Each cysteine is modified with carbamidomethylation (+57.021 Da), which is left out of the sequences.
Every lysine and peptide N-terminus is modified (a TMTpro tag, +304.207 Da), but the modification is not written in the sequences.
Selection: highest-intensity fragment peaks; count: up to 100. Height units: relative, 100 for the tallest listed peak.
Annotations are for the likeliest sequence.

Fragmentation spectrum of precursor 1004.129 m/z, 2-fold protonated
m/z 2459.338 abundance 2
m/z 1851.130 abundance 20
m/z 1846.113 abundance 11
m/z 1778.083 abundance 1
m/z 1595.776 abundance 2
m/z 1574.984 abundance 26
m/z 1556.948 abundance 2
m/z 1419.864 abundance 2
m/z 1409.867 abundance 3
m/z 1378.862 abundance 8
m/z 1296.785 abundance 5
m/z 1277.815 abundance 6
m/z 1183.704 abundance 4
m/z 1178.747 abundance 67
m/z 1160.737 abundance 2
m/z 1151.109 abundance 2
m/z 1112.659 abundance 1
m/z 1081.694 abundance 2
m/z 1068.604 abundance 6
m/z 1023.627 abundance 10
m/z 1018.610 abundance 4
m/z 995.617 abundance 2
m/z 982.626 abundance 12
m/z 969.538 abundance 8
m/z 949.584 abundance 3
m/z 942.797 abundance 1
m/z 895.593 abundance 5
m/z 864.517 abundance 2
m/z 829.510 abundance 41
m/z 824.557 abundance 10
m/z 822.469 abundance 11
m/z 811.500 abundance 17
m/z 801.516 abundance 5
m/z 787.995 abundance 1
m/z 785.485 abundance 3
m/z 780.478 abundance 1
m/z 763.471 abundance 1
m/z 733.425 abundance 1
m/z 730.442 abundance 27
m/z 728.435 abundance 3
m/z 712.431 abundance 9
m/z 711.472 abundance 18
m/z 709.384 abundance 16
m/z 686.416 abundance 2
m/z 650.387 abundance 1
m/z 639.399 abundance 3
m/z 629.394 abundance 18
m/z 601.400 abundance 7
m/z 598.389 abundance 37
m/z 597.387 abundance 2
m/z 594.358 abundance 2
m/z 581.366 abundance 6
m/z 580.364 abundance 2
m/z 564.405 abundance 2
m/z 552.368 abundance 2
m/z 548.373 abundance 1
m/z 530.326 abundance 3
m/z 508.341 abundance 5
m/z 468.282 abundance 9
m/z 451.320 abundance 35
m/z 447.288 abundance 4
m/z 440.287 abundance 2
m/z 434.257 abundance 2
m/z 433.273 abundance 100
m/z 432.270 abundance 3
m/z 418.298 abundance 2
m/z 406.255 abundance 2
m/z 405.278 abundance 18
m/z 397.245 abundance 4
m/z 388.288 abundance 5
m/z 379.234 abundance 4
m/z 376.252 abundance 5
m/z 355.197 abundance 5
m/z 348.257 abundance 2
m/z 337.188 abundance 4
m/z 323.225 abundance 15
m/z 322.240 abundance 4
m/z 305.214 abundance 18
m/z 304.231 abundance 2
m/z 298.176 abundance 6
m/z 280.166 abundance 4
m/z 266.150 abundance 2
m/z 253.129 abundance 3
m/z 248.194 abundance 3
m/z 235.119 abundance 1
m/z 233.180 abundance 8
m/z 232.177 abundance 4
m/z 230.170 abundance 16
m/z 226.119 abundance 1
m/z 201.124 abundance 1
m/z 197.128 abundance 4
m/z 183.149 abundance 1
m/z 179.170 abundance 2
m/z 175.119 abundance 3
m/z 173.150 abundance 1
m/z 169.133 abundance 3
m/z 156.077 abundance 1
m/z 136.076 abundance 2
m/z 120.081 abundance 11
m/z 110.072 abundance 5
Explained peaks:
* 451.32 = y1 +K
* 598.39 = y2 +F
* 711.47 = y3 +I
* 824.56 = y4 +L
* 895.59 = y5 +A
* 982.63 = y6 +S
* 1081.69 = y7 +V
* 1178.75 = y8 +P
* 1277.82 = y9 +V
* 1378.86 = y10 +T
* 1574.98 = y12 +PV
* 788.00 = y12^2
* 433.27 = b1 +Q
* 530.33 = b2 +P
* 629.39 = b3 +V
* 730.44 = b4 +T
* 829.51 = b5 +V
* 1112.66 = b8 +PVS
* 1183.70 = b9 +A
* 1296.79 = b10 +L
* 1409.87 = b11 +I
* 1556.95 = b12 +F
* 581.37 = y2-NH3
* 1160.74 = y8-H2O
* 712.43 = b4-H2O
* 811.50 = b5-H2O
* 405.28 = a1
* 601.40 = a3
* 801.52 = a5
* 995.62 = precursor-NH3^2
* 169.13 = PV-CO internal
* 197.13 = PV internal
* 201.12 = VT internal
* 280.17 = PVT-H2O internal
* 298.18 = PVT internal
* 355.20 = PVSA internal
* 397.25 = PVTV internal
* 468.28 = PVSAL internal
* 120.08 = immonium F
* 305.21 = cleaved tag
Best match: QPVTVPVSALIFK [99%]
Modified residues: only the fixed ones | Theoretical neutral mass: 2006.2425 Da | Explained intensity: 70% | Protein: Enoyl-[acyl-carrier-protein] reductase, mitochondrial (MECR, A0A9F2NIH0) | Protein positions: 286-298

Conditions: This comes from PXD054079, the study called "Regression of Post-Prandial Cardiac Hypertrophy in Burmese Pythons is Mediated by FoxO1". The specimen is from Python bivittatus. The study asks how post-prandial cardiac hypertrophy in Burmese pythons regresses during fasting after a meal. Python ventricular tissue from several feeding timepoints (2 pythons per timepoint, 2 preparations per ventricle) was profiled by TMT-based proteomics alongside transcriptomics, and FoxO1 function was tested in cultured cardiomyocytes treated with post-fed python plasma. Sample details: material: heart ventricle tissue; mixed: pooled feeding timepoints (TMT multiplex). Digested with trypsin. Data acquired on Q Exactive HF-X. Processing: isotope clusters collapsed and converted to charge 1; other peaks left as measured.